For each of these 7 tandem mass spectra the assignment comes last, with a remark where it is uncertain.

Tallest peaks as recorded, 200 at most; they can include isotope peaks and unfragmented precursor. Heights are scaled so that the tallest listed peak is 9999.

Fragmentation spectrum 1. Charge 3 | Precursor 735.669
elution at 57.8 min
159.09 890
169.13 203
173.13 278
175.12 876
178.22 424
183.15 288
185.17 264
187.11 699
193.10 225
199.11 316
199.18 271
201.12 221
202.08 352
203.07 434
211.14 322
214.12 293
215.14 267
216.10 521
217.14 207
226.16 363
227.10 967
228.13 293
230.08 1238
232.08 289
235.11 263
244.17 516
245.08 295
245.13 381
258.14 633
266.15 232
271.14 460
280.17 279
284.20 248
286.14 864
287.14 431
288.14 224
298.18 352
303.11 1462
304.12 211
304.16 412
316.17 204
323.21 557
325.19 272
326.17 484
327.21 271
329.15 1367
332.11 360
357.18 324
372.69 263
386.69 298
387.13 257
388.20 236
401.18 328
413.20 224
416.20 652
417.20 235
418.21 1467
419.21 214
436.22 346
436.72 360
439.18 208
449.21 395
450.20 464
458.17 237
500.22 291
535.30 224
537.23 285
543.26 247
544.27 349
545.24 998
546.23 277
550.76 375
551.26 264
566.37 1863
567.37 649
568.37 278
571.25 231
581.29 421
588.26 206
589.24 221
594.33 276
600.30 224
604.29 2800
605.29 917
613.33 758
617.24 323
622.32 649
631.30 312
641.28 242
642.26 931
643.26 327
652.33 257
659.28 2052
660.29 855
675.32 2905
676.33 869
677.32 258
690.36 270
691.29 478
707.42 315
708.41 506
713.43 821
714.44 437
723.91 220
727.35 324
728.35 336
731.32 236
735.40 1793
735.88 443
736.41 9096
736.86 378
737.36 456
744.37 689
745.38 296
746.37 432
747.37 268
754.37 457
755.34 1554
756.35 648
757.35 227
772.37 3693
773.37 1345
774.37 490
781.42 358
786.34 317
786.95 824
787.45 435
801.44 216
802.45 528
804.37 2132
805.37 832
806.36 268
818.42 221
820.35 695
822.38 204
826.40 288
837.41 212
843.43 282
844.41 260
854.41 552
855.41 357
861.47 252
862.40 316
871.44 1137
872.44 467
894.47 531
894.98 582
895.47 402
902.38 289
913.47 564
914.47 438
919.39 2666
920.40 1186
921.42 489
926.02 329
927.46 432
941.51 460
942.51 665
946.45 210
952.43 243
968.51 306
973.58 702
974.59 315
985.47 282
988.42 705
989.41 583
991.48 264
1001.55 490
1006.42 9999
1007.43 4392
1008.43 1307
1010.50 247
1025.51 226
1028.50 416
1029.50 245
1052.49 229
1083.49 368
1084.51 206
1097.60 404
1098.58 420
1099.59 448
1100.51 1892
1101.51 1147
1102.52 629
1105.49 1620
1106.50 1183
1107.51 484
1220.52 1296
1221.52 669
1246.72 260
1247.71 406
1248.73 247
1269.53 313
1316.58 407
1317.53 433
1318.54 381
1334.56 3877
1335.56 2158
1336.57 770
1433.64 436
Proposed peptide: C[Propionamide]GALENLVNDVSDEAWNER
Match probability: 0.70
Alternative assignments: none of these (0.30)
Fragment ions: 175.12: y1; 304.16: y2; 418.21: y3; 604.29: y4; 675.32: y5; 804.37: y6; 919.39: y7; 1006.42: y8; 1105.49: y9; 1220.52: y10; 1334.56: y11; 1433.64: y12; 232.08: b2; 303.11: b3; 416.20: b4; 545.24: b5; 659.28: b6; 772.37: b7; 871.44: b8; 1100.51: b10; 287.14: y2-NH3; 401.18: y3-NH3; 988.42: y8-H2O; 1317.53: y11-NH3; 822.38: y14-NH3(2+); 642.26: b6-NH3; 755.34: b7-NH3; 854.41: b8-NH3; 1083.49: b10-NH3; 388.20: a4; 744.37: a7; 187.11: internal-VS; 202.08: internal-ND-CO; 203.07: internal-SD; 214.12: internal-VN; 228.13: internal-NL; 230.08: internal-ND; 245.08: internal-DE; 327.21: internal-NLV; 329.15: internal-VND; 332.11: internal-SDE; 357.18: internal-LEN; 159.09: imm(W); 417.20: b4 iso1; 419.21: y3 iso1; 605.29: y4 iso1; 643.26: b6-NH3 iso1; 660.29: b6 iso1; 676.33: y5 iso1; 745.38: a7 iso1; 756.35: b7-NH3 iso1; 757.35: b7-NH3 iso2; 773.37: b7 iso1; 774.37: b7 iso2; 805.37: y6 iso1; 872.44: b8 iso1; 920.40: y7 iso1; 989.41: y8-H2O iso1; 1007.43: y8 iso1; 1008.43: y8 iso2; 1101.51: b10 iso1; 1102.52: b10 iso2; 1106.50: y9 iso1; 1221.52: y10 iso1; 1318.54: y11-NH3 iso1; 1335.56: y11 iso1; 1336.57: y11 iso2

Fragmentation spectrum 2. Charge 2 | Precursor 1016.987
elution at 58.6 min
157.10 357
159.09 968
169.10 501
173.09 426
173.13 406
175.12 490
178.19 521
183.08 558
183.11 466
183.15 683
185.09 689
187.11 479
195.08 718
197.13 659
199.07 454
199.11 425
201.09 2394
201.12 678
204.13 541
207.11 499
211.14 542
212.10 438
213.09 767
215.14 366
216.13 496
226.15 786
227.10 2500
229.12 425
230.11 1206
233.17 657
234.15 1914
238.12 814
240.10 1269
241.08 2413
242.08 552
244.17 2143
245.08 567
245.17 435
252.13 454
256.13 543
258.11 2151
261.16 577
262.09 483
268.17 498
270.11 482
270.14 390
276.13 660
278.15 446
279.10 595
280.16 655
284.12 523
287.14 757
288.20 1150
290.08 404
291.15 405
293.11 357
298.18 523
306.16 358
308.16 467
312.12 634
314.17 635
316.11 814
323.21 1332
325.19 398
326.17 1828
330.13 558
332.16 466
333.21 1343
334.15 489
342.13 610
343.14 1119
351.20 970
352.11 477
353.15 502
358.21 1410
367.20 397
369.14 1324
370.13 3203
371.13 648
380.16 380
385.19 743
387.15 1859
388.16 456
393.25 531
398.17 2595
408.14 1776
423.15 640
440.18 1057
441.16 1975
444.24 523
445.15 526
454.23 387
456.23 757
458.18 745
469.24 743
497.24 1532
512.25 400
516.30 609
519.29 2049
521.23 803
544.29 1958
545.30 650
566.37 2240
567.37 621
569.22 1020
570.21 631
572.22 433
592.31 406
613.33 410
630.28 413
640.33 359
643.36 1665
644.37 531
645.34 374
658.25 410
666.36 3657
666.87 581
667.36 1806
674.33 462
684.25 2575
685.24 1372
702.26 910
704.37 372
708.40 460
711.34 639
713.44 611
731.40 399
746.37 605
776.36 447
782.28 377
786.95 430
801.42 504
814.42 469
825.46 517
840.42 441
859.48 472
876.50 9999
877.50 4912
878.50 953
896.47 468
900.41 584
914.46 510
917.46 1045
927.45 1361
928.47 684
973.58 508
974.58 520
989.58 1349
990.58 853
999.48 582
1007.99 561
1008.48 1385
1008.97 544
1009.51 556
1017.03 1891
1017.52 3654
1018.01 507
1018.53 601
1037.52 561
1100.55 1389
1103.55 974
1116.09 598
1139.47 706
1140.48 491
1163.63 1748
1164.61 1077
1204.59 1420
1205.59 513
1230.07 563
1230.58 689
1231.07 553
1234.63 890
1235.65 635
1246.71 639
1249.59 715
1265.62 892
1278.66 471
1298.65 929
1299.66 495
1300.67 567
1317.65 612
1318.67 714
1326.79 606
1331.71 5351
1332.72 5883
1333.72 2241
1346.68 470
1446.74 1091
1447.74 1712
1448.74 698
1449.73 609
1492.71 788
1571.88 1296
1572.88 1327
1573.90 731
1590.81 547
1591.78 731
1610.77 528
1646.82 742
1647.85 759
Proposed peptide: QEEAEDPAC[Propionamide]IPIFWVSK
Match probability: 0.75
Alternative assignments: none of these (0.25)
Fragment ions: 234.15: y2; 333.21: y3; 519.29: y4; 666.36: y5; 876.50: y7; 989.58: y8; 1163.63: y9; 1331.71: y11; 1446.74: y12; 1646.82: y14; 258.11: b2; 387.15: b3; 702.26: b6; 216.13: y2-H2O; 859.48: y7-NH3; 240.10: b2-H2O; 241.08: b2-NH3; 369.14: b3-H2O; 370.13: b3-NH3; 440.18: b4-H2O; 441.16: b4-NH3; 569.22: b5-H2O; 570.21: b5-NH3; 684.25: b6-H2O; 782.28: b7-NH3; 1139.47: b10-H2O; 230.11: a2; 1007.99: parent-H2O(2+); 1008.48: parent-NH3(2+); 169.10: internal-PA; 173.09: internal-EA-CO; 183.08: internal-EA-H2O; 183.15: internal-IP-CO; 185.09: internal-DP-CO; 187.11: internal-VS; 201.09: internal-EA; 211.14: internal-IP; 213.09: internal-DP; 233.17: internal-IF-CO; 245.08: internal-ED; 261.16: internal-IF; 284.12: internal-DPA; 312.12: internal-EEA-H2O; 316.11: internal-AED; 330.13: internal-EEA; 334.15: internal-FW; 342.13: internal-EDP; 343.14: internal-PAC[Propionamide]; 358.21: internal-PIF; 385.19: internal-C[Propionamide]IP; 456.23: internal-PAC[Propionamide]I; 544.29: internal-PIFW; 643.36: internal-PIFWV; 159.09: imm(W); 371.13: b3-NH3 iso1; 388.16: b3 iso1; 545.30: internal-PIFW iso1; 644.37: internal-PIFWV iso1; 667.36: y5 iso1; 877.50: y7 iso1; 878.50: y7 iso2; 990.58: y8 iso1; 1140.48: b10-H2O iso1; 1332.72: y11 iso1; 1333.72: y11 iso2; 1447.74: y12 iso1; 1448.74: y12 iso2; 1449.73: y12 iso3

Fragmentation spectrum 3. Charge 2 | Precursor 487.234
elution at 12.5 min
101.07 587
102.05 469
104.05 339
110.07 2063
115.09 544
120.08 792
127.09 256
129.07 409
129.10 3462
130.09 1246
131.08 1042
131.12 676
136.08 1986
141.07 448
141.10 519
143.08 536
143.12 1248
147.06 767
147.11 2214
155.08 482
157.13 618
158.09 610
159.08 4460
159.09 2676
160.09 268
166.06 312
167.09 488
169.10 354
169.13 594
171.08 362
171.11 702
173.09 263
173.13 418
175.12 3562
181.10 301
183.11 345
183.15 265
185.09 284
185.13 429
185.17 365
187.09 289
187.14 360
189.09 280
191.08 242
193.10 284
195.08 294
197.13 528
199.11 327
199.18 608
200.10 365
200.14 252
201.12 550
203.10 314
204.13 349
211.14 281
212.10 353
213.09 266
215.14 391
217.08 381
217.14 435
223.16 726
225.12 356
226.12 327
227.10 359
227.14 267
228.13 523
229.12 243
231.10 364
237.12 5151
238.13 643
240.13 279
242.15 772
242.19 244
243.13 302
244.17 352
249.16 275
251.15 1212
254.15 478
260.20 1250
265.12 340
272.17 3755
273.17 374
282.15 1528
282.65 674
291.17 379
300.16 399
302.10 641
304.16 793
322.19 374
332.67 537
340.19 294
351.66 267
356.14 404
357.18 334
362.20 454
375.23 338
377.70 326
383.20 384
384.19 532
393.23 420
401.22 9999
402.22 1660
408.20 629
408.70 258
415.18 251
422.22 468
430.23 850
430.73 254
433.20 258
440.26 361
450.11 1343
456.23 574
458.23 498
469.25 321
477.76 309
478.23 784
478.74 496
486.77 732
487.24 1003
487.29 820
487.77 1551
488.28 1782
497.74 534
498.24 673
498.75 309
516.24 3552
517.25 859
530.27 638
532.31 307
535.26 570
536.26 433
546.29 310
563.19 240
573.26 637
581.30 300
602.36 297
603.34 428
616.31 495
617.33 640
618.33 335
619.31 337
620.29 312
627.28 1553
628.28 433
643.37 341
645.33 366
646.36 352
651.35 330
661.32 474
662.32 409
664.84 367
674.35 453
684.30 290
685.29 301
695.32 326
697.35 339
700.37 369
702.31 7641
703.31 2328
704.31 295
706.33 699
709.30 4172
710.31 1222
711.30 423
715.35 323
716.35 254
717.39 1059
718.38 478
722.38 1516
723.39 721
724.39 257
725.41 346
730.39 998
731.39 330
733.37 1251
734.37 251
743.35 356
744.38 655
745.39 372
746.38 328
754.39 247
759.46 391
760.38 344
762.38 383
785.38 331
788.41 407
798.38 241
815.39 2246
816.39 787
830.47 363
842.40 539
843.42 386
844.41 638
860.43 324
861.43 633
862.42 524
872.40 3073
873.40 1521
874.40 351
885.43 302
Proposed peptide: TGLE[Carbamidomethyl]DPER
Match probability: 0.70
Alternative assignments: TGLED[Carbamidomethyl]PER (0.05); none of these (0.25)
Same sequence; the site is what is uncertain.
Fragment ions for the first candidate: 175.12: y1; 304.16: y2; 401.22: y3; 516.24: y4; 702.31: y5; 351.66: y5(2+); 815.39: y6; 408.20: y6(2+); 872.40: y7; 159.08: b2; 158.09: y1-NH3; 383.20: y3-H2O; 384.19: y3-NH3; 684.30: y5-H2O; 685.29: y5-NH3; 141.07: b2-H2O; 254.15: b3-H2O; 131.08: a2; 244.17: a3; 478.23: parent-H2O(2+); 357.18: internal-GLE[Carbamidomethyl]; 415.18: internal-LE[Carbamidomethyl]D; 102.05: imm(E); 402.22: y3 iso1; 408.70: y6(2+) iso1; 517.25: y4 iso1; 703.31: y5 iso1; 816.39: y6 iso1; 873.40: y7 iso1; 874.40: y7 iso2

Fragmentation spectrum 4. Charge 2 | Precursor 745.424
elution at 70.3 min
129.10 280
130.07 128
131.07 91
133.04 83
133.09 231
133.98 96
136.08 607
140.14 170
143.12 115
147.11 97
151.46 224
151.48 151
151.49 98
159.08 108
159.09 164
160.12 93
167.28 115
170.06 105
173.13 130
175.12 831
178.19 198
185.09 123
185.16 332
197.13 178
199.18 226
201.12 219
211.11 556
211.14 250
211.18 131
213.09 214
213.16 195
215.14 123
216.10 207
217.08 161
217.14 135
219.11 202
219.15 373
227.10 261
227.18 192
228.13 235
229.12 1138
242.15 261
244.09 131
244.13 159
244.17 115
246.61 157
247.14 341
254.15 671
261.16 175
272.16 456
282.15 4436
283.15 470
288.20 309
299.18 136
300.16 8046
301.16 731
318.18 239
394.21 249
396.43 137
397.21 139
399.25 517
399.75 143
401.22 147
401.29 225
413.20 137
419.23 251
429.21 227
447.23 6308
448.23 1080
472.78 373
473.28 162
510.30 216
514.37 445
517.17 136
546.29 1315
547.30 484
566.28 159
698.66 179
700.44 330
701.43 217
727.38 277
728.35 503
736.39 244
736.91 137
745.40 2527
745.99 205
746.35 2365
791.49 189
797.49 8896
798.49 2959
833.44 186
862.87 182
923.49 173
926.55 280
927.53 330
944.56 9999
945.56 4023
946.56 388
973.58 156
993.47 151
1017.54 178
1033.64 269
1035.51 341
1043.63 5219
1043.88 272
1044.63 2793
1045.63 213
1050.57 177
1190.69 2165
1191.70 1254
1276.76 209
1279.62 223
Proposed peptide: [Formyl]-LSAFVFPGELLLR
Match probability: 0.85
Alternative assignments: none of these (0.15)
Molecular formula: C72H112N16O18
Fragment ions: 175.12: y1; 288.20: y2; 401.29: y3; 514.37: y4; 700.44: y6; 797.49: y7; 399.25: y7(2+); 944.56: y8; 472.78: y8(2+); 1043.63: y9; 1190.69: y10; 229.12: b2; 300.16: b3; 447.23: b4; 546.29: b5; 926.55: y8-H2O; 927.53: y8-NH3; 211.11: b2-H2O; 282.15: b3-H2O; 429.21: b4-H2O; 201.12: a2; 272.16: a3; 419.23: a4; 736.91: parent-NH3(2+); 159.08: internal-SA; 199.18: internal-LL-CO; 219.11: internal-AF; 219.15: internal-FV-CO; 227.18: internal-LL; 247.14: internal-FV; 318.18: internal-AFV; 394.21: internal-FVF; 397.21: internal-PGEL; 401.22: internal-VFPG; 510.30: internal-PGELL; 283.15: b3-H2O iso1; 301.16: b3 iso1; 448.23: b4 iso1; 473.28: y8(2+) iso1; 547.30: b5 iso1; 798.49: y7 iso1; 945.56: y8 iso1; 946.56: y8 iso2; 1044.63: y9 iso1; 1045.63: y9 iso2; 1191.70: y10 iso1

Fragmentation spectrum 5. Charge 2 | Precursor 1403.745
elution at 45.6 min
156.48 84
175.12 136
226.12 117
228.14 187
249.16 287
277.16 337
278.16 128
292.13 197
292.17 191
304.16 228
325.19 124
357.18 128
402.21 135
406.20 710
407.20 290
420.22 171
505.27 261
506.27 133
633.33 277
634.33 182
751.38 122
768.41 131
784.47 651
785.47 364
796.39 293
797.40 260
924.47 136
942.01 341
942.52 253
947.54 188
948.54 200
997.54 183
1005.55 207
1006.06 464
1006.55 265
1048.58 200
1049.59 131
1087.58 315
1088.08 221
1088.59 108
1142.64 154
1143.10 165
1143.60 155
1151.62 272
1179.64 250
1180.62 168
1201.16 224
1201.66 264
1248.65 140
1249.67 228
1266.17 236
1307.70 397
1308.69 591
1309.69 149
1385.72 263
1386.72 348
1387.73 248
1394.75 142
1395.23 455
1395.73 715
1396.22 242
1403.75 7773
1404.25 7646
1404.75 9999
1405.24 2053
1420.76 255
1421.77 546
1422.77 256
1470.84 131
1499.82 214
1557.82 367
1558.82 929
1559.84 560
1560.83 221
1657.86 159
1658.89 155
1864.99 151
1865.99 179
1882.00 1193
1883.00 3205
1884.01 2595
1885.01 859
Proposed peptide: YLEVQYKPQVHIQMTYPLQGLTR at M+1
Match probability: 0.95
Molecular formula: C129H201N33O35S
Fragment ions: 175.12: y1; 784.47: y7; 947.54: y8; 1048.58: y9; 1179.64: y10; 1307.70: y11; 1420.76: y12; 1557.82: y13; 1882.00: y16; 1005.55: y17(2+); 277.16: b2; 406.20: b3; 505.27: b4; 633.33: b5; 796.39: b6; 924.47: b7; 1248.65: b10; 1385.72: b11; 1180.62: b19(2+); 1864.99: y16-NH3; 249.16: a2; 1394.75: parent-NH3(2+); 357.18: internal-EVQ; 420.22: internal-QYK; 278.16: b2 iso1; 407.20: b3 iso1; 506.27: b4 iso1; 634.33: b5 iso1; 785.47: y7 iso1; 797.40: b6 iso1; 1006.06: y17(2+) iso1; 1049.59: y9 iso1; 1386.72: b11 iso1; 1387.73: b11 iso2; 1421.77: y12 iso1; 1422.77: y12 iso2; 1558.82: y13 iso1; 1559.84: y13 iso2; 1560.83: y13 iso3; 1865.99: y16-NH3 iso1; 1883.00: y16 iso1; 1884.01: y16 iso2; 1885.01: y16 iso3

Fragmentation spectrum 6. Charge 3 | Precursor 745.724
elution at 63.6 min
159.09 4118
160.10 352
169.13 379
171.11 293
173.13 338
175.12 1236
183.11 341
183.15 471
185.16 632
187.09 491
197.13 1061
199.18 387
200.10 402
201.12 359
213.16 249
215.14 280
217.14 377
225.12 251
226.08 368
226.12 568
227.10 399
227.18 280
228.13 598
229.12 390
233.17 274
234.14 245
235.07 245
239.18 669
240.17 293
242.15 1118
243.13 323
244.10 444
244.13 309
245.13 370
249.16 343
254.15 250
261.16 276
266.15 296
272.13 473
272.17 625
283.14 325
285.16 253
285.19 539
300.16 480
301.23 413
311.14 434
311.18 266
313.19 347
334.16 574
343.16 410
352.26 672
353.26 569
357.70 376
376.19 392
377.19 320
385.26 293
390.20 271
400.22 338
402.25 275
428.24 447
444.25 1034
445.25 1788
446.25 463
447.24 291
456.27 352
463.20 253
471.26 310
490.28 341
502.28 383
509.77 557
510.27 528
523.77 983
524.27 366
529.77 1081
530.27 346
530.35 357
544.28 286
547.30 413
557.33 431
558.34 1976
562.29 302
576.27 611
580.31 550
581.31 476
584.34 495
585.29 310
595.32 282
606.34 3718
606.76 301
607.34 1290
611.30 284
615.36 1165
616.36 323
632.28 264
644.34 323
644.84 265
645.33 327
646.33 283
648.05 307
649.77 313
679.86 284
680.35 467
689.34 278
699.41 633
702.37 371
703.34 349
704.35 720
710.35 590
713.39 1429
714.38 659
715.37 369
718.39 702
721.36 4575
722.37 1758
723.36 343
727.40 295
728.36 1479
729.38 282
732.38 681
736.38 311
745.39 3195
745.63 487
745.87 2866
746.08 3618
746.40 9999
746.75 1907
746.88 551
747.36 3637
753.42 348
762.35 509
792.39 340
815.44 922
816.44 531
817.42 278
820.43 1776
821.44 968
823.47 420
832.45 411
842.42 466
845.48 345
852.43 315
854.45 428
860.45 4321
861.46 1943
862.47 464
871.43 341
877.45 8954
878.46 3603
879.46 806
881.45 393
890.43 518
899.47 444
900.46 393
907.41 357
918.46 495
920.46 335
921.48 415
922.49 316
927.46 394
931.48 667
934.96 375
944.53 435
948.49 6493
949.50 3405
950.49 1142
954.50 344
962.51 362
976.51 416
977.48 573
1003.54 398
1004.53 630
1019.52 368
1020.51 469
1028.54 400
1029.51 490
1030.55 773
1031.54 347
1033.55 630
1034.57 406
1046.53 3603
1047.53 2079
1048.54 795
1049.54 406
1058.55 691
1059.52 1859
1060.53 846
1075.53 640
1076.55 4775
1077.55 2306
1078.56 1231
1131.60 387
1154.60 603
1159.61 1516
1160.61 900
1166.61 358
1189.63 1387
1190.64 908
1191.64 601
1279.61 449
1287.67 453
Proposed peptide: VK[Carbamidomethyl]DALEFWLQAGVDGFQVR
Match probability: 0.30
Alternative assignments: VKD[Carbamidomethyl]ALEFWLQAGVDGFQVR (0.25); [Carbamidomethyl]-VKDALEFWLQAGVDGFQVR (0.10); none of these (0.35)
Same sequence; the site is what is uncertain.
Fragment ions for the first candidate: 175.12: y1; 402.25: y3; 606.34: y5; 721.36: y6; 820.43: y7; 877.45: y8; 948.49: y9; 1076.55: y10; 1189.63: y11; 595.32: y11(2+); 918.46: y16(2+); 285.19: b2; 400.22: b3; 471.26: b4; 584.34: b5; 713.39: b6; 860.45: b7; 1046.53: b8; 523.77: b8(2+); 1159.61: b9; 580.31: b9(2+); 1287.67: b10; 644.34: b10(2+); 679.86: b11(2+); 931.48: y9-NH3; 1058.55: y10-H2O; 1059.52: y10-NH3; 529.77: y10-H2O(2+); 817.42: y14-H2O(2+); 1029.51: b8-NH3; 832.45: a7; 200.10: internal-QA; 215.14: internal-LE-CO; 225.12: internal-LE-H2O; 228.13: internal-QV; 242.15: internal-LQ; 243.13: internal-LE; 272.13: internal-GVD; 300.16: internal-DAL; 313.19: internal-LQA; 334.16: internal-FW; 343.16: internal-AGVD; 390.20: internal-LEF; 447.24: internal-FWL; 463.20: internal-EFW; 159.09: imm(W); 160.10: imm(W) iso1; 607.34: y5 iso1; 680.35: b11(2+) iso1; 722.37: y6 iso1; 821.44: y7 iso1; 861.46: b7 iso1; 878.46: y8 iso1; 879.46: y8 iso2; 949.50: y9 iso1; 950.49: y9 iso2; 1047.53: b8 iso1; 1048.54: b8 iso2; 1049.54: b8 iso3; 1060.53: y10-NH3 iso1; 1077.55: y10 iso1; 1078.56: y10 iso2; 1160.61: b9 iso1; 1190.64: y11 iso1; 1191.64: y11 iso2

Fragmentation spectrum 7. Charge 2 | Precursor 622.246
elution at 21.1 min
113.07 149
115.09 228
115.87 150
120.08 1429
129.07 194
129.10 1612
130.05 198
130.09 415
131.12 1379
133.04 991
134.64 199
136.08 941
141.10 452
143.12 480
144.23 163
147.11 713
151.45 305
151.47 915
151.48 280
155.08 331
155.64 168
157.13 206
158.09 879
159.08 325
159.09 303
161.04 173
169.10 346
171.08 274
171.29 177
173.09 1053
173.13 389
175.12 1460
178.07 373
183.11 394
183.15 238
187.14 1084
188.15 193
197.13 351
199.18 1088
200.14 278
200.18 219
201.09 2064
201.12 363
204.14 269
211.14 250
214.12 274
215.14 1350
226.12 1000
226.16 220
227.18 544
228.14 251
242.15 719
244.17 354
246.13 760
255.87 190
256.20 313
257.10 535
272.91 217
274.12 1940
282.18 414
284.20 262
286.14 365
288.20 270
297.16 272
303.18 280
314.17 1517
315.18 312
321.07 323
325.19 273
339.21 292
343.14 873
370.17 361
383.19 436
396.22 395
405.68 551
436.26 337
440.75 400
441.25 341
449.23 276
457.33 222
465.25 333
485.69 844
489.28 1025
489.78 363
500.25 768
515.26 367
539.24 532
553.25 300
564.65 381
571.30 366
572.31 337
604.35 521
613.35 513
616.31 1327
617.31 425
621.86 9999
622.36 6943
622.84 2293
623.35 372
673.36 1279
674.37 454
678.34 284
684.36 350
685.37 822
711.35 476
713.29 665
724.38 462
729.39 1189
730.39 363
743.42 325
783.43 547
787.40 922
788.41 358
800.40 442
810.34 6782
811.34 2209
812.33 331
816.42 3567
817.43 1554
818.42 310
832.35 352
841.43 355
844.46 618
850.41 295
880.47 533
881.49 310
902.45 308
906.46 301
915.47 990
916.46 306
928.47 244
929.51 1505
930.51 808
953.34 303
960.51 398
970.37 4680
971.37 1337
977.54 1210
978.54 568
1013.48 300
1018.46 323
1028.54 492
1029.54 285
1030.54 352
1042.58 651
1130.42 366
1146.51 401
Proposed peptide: LC[Carbamidomethyl]C[Carbamidomethyl]PC[Propionamide]C[Carbamidomethyl]FGR
Match probability: 0.75
Alternative assignments: none of these (0.25)
Fragment ions: 175.12: y1; 539.24: y4; 713.29: y5; 810.34: y6; 405.68: y6(2+); 970.37: y7; 485.69: y7(2+); 1130.42: y8; 274.12: b2; 158.09: y1-NH3; 953.34: y7-NH3; 246.13: a2; 120.08: imm(F); 133.04: imm(C(cam)); 811.34: y6 iso1; 971.37: y7 iso1

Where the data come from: The sample originates from Homo sapiens. Flag immunoprecipitation-mass spectrometry was used to find proteins that interact with CDK4, seeking deubiquitinases that control CDK4 stability. HEK-293T cells were transfected with Flag-tagged CDK4 or an empty Flag vector and the anti-Flag pull-downs were compared. Sample conditions: strain: HEK-293T; material: cells; genotype: Flag-CDK4 overexpression; treatment: anti-Flag immunoprecipitation; time: 48 h after transfection; extract: Flag M2-agarose pull-down, SDS-PAGE. Digestion enzyme: trypsin. The mass spectrometer used was Orbitrap Fusion Lumos, with HCD as the fragmentation method.